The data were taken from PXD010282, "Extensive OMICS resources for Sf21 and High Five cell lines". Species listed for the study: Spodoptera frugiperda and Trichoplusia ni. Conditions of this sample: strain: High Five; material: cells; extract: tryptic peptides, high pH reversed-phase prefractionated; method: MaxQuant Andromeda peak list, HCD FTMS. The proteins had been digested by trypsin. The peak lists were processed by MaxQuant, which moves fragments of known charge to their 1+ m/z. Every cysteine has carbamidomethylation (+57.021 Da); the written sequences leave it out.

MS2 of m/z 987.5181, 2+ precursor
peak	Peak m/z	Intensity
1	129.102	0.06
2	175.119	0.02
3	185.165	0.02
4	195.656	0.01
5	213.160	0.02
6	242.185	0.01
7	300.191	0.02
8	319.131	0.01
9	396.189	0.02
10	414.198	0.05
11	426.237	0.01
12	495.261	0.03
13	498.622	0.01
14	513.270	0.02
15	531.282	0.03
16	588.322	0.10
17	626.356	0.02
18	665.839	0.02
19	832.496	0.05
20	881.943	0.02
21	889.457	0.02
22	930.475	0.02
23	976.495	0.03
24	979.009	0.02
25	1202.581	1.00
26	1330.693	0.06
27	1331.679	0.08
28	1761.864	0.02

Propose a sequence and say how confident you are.
VLSSGSLKPESSVDIWNR
Est. probability: 99%

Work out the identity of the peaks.
175.119 y(1)
588.322 y(4)
889.457 y(7)
976.495 y(8)
1202.581 y(10)
1330.693 y(11)
665.839 y(11)^2
1761.864 y(16)
213.160 b(2)
300.191 b(3)
531.282 b(6)
426.237 b(5)-H2O
513.270 b(6)-H2O
626.356 b(7)-H2O
185.165 a(2)
979.009 prec-NH3^2
242.185 int. LK